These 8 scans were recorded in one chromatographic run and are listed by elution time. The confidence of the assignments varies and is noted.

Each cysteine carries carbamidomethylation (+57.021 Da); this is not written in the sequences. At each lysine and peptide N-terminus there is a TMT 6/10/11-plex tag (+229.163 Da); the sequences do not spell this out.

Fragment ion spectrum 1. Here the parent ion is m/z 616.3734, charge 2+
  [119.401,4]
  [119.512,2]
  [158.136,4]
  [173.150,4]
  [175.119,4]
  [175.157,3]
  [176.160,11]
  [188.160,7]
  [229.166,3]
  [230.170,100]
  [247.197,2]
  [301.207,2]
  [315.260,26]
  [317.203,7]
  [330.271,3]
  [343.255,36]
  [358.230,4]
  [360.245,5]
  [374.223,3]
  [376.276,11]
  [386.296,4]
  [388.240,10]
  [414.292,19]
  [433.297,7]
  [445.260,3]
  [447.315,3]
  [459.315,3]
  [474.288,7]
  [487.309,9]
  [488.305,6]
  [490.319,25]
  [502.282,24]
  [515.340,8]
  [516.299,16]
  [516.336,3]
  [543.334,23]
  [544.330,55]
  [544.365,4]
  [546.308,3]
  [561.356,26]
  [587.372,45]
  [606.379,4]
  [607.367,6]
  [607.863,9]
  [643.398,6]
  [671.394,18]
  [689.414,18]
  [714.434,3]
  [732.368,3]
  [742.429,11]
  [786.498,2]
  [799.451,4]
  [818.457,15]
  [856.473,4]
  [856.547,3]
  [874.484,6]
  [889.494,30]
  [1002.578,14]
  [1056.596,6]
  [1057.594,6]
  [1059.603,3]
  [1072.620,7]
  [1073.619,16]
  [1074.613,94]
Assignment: LAEQAGGK, 0.99
Modified residues: only the fixed ones; Theoretical neutral mass: 1230.7338 Da; Organism: Synechococcus elongatus; Cleavage: one end was not made by the enzyme; Order not shown by the fragments: none
Peak identities: 230.170 (whole tag) | 315.260 (a1) | 343.255 (b1) | 376.276 (y1) | 386.296 (a2) | 414.292 (b2) | 433.297 (y2) | 490.319 (y3) | 515.340 (a3) | 516.336 (a3 isotope) | 543.334 (b3) | 544.330 (y4-NH3) | 561.356 (y4) | 607.367 (precursor-H2O^2+) | 607.863 (precursor-NH3^2+) | 643.398 (a4) | 671.394 (b4) | 689.414 (y5) | 714.434 (a5) | 742.429 (b5) | 799.451 (b6) | 818.457 (y6) | 856.473 (b7) | 889.494 (y7)

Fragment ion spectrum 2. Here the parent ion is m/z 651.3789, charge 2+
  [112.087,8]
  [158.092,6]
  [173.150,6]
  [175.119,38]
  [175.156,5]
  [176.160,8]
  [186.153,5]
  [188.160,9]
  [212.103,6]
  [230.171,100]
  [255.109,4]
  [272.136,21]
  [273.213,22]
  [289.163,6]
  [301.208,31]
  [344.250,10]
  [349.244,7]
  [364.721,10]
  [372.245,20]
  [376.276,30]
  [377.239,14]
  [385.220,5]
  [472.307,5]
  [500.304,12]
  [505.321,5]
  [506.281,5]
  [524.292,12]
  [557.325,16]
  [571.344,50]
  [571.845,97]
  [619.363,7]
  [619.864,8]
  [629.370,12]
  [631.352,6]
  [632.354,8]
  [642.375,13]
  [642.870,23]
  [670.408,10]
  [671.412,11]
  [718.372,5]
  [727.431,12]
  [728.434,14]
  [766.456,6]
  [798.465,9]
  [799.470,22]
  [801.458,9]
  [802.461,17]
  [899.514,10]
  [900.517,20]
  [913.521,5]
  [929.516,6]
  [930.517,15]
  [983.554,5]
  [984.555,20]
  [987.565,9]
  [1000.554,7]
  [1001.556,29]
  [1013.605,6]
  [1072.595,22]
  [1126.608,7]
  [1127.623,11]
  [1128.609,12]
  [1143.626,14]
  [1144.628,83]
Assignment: AAQGLGATLNR picked at isotope +1, 0.99
Modified residues: only the fixed ones; Theoretical neutral mass: 1299.7462 Da; Organism: Synechococcus elongatus; Order not shown by the fragments: none
Peak identities: 112.087 (imm(R-NH3)) | 158.092 (y1-NH3) | 175.119 (y1) | 230.171 (whole tag) | 272.136 (y2-NH3) | 273.213 (a1) | 289.163 (y2) | 301.208 (b1) | 344.250 (a2) | 372.245 (b2) | 385.220 (y3-NH3) | 472.307 (a3) | 500.304 (b3) | 557.325 (b4) | 631.352 (y6) | 632.354 (y6 isotope) | 670.408 (b5) | 671.412 (b5 isotope) | 727.431 (b6) | 728.434 (b6 isotope) | 798.465 (b7) | 799.470 (b7 isotope) | 801.458 (y8) | 802.461 (y8 isotope) | 899.514 (b8) | 900.517 (b8 isotope) | 929.516 (y9) | 930.517 (y9 isotope) | 1000.554 (y10) | 1001.556 (y10 isotope)

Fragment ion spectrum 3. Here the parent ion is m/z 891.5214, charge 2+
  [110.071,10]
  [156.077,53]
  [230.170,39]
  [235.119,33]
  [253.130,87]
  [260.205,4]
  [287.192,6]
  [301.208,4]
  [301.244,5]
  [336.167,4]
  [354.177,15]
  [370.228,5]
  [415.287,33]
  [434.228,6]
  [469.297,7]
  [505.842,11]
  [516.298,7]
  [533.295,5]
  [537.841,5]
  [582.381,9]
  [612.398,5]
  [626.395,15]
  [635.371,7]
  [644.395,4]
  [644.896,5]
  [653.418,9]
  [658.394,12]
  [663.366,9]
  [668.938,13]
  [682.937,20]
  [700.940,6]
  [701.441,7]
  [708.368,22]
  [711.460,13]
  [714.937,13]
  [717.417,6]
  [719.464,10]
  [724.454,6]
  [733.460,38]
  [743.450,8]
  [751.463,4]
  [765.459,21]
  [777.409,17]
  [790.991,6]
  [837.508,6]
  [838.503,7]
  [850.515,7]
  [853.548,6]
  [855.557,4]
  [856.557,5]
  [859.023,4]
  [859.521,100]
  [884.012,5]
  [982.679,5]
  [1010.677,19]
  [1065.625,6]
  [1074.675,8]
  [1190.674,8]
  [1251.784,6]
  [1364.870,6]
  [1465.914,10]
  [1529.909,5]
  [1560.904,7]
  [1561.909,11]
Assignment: GM[+15.9949]VLAKPGSITPH, 0.99
Modified residues: oxidation on M2; Theoretical neutral mass: 1781.0275 Da; Organism: Synechococcus elongatus; Cleavage: one end was not made by the enzyme; Order not shown by the fragments: L4-A5, P7-S9
Peak identities: 110.071 (imm(H)) | 156.077 (y1) | 230.170 (whole tag) | 235.119 (y2-H2O) | 253.130 (y2) | 287.192 (b1) | 336.167 (y3-H2O) | 354.177 (y3) | 370.228 (b2-CH4SO) | 434.228 (b2) | 469.297 (b3-CH4SO) | 533.295 (b3) | 537.841 (b6^2+) | 582.381 (b4-CH4SO) | 653.418 (b5-CH4SO) | 658.394 (b9^2+) | 708.368 (y7) | 714.937 (b10^2+) | 717.417 (b5) | 765.459 (b11^2+) | 859.521 (precursor-CH4SO^2+) | 1010.677 (b6-CH4SO) | 1065.625 (y8) | 1074.675 (b6) | 1251.784 (b9-CH4SO) | 1364.870 (b10-CH4SO) | 1465.914 (b11-CH4SO) | 1529.909 (b11)

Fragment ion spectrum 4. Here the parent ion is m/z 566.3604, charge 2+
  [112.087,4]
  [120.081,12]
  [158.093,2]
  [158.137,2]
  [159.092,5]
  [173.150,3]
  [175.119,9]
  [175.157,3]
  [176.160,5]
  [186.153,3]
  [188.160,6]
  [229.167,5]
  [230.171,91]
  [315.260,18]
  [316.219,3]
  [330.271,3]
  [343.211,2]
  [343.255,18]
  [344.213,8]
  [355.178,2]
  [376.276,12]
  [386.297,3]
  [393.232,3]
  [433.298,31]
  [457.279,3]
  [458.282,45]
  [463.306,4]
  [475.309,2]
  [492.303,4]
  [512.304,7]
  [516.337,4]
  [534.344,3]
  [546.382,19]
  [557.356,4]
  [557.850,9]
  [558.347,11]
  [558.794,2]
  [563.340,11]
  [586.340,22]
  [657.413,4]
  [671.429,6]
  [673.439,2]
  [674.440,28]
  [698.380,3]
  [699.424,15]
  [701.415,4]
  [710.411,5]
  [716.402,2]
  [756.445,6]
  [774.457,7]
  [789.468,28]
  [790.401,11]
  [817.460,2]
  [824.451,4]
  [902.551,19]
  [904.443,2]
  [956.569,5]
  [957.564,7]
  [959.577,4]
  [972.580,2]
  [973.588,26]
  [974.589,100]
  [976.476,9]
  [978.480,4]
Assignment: LGGEIGK, 0.98
Modified residues: only the fixed ones; Theoretical neutral mass: 1130.7065 Da; Cleavage: one end was not made by the enzyme; Order not shown by the fragments: G2-E4
Peak identities: 230.171 (whole tag) | 315.260 (a1) | 343.255 (b1) | 376.276 (y1) | 433.298 (y2) | 546.382 (y3) | 557.356 (precursor-H2O^2+) | 557.850 (precursor-NH3^2+) | 558.347 (a4) | 586.340 (b4) | 657.413 (y4-H2O) | 671.429 (a5) | 699.424 (b5) | 756.445 (b6) | 789.468 (y6)

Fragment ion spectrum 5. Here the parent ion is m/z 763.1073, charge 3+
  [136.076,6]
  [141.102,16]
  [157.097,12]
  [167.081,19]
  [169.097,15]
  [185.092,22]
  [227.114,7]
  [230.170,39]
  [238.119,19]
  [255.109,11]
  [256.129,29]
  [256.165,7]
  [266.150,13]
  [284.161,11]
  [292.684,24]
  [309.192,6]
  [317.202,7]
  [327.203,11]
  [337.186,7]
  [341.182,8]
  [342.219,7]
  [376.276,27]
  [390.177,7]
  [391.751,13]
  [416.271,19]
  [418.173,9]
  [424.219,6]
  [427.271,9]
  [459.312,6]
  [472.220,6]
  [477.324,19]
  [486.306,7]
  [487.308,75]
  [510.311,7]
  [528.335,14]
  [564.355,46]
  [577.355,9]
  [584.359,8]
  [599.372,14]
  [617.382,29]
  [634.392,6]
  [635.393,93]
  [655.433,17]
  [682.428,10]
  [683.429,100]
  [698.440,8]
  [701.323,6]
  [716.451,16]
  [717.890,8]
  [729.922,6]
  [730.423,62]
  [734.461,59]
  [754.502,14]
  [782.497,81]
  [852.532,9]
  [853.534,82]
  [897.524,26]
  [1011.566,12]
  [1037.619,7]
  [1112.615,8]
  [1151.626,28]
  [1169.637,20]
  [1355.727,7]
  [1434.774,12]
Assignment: no confident match

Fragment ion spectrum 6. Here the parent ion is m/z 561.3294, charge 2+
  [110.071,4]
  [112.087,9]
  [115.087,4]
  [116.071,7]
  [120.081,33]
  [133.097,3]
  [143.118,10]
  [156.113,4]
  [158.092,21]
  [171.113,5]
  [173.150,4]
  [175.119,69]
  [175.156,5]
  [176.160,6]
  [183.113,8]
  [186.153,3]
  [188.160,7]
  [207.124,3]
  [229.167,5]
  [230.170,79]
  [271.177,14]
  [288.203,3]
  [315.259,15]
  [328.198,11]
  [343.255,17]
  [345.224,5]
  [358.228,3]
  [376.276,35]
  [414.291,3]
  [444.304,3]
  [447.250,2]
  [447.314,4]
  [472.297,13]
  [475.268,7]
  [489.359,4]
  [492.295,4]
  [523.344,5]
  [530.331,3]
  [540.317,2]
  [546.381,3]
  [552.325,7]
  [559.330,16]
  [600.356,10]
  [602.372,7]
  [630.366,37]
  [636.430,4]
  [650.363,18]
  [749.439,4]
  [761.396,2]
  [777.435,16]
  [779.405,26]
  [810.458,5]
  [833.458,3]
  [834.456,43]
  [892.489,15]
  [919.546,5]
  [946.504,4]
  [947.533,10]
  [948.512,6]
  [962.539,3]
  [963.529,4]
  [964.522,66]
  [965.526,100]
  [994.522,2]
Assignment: IESAFGLR, 0.99
Modified residues: only the fixed ones; Theoretical neutral mass: 1120.6443 Da; Organism: Synechococcus elongatus; Order not shown by the fragments: none
Peak identities: 112.087 (imm(R-NH3)) | 120.081 (imm(F)) | 143.118 (internal-GL-CO) | 158.092 (y1-NH3) | 171.113 (internal-GL) | 175.119 (y1) | 230.170 (whole tag) | 271.177 (y2-NH3) | 288.203 (y2) | 315.259 (a1) | 328.198 (y3-NH3) | 343.255 (b1) | 345.224 (y3) | 444.304 (a2) | 472.297 (b2) | 475.268 (y4-NH3) | 492.295 (y4) | 552.325 (precursor-H2O^2+) | 559.330 (b3) | 602.372 (a4) | 630.366 (b4) | 650.363 (y6) | 749.439 (a5) | 761.396 (y7-H2O) | 777.435 (b5) | 779.405 (y7) | 834.456 (b6) | 919.546 (a7) | 947.533 (b7)

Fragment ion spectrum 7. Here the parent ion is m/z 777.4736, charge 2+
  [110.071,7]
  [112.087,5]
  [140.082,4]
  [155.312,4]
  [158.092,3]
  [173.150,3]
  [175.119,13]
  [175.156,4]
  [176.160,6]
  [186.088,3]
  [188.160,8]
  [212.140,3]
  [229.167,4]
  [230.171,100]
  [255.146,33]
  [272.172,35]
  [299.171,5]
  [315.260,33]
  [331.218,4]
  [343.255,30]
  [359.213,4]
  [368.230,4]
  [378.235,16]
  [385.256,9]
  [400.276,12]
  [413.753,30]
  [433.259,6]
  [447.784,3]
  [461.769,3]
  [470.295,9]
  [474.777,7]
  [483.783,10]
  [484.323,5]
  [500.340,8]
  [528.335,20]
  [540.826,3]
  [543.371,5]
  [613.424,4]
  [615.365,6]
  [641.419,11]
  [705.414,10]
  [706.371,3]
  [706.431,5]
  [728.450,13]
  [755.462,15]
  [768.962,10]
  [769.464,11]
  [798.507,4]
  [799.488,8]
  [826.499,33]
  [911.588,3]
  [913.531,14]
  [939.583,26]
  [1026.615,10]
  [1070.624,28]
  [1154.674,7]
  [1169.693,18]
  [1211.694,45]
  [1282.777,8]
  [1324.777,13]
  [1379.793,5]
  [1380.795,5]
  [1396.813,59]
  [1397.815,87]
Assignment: IGQLNAIMVIPR, 0.99
Modified residues: only the fixed ones; Theoretical neutral mass: 1552.9326 Da; Organism: Synechococcus elongatus; Order not shown by the fragments: none
Peak identities: 112.087 (imm(R-NH3)) | 158.092 (y1-NH3) | 175.119 (y1) | 186.088 (internal-GQ) | 230.171 (whole tag) | 255.146 (y2-NH3) | 272.172 (y2) | 299.171 (internal-GQL) | 315.260 (a1) | 343.255 (b1) | 368.230 (y3-NH3) | 385.256 (y3) | 400.276 (b2) | 484.323 (y4) | 500.340 (a3) | 528.335 (b3) | 613.424 (a4) | 615.365 (y5) | 641.419 (b4) | 728.450 (y6) | 755.462 (b5) | 768.962 (precursor-NH3^2+) | 769.464 (precursor-NH3^2+ isotope) | 798.507 (a6) | 799.488 (y7) | 826.499 (b6) | 911.588 (a7) | 913.531 (y8) | 939.583 (b7) | 1026.615 (y9) | 1070.624 (b8) | 1154.674 (y10) | 1169.693 (b9) | 1211.694 (y11) | 1282.777 (b10)

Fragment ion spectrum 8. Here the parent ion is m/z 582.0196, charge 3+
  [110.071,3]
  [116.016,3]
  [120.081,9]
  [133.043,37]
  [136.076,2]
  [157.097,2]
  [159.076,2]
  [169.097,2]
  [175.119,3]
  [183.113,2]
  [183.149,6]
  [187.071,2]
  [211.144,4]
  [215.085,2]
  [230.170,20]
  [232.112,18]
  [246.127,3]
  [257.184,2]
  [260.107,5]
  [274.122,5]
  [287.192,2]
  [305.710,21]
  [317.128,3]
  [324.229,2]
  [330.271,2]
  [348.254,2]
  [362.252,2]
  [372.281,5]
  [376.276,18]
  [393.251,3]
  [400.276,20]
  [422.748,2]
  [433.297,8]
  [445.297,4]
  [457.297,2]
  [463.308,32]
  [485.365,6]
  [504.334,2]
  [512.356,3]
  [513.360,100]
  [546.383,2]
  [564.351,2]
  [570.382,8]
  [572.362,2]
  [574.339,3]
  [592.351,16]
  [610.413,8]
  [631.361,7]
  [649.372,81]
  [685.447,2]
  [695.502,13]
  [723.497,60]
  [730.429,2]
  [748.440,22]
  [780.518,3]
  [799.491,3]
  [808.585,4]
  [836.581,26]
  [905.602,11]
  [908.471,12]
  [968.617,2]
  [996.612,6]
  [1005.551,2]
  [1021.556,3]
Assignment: GLLPILCVGESK, 0.99
Modified residues: only the fixed ones; Theoretical neutral mass: 1743.0370 Da; Cleavage: one end was not made by the enzyme; Order not shown by the fragments: none
Peak identities: 133.043 (imm(C(cam))) | 157.097 (internal-VG) | 159.076 (internal-GE-CO) | 183.149 (internal-LP-CO) | 187.071 (internal-GE) | 211.144 (internal-LP) | 230.170 (whole tag) | 232.112 (internal-CV-CO) | 246.127 (internal-LC-CO) | 260.107 (internal-CV) | 274.122 (internal-LC) | 287.192 (b1) | 317.128 (internal-CVG) | 324.229 (internal-LLP) | 372.281 (a2) | 376.276 (y1) | 400.276 (b2) | 445.297 (y2-H2O) | 463.308 (y2) | 485.365 (a3) | 513.360 (b3) | 574.339 (y3-H2O) | 592.351 (y3) | 610.413 (b4) | 631.361 (y4-H2O) | 649.372 (y4) | 695.502 (a5) | 723.497 (b5) | 730.429 (y5-H2O) | 748.440 (y5) | 808.585 (a6) | 836.581 (b6) | 908.471 (y6) | 968.617 (a7) | 996.612 (b7) | 1021.556 (y7)

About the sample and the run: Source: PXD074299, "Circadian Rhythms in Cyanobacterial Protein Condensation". Taxonomy: Synechococcus elongatus PCC 7942 = FACHB-805. Experimental condition: strain: PCC 7942; time: dusk; extract: insoluble pellet fraction. Peptides were produced with trypsin as the protease. These are HCD spectra acquired on Orbitrap Fusion Lumos.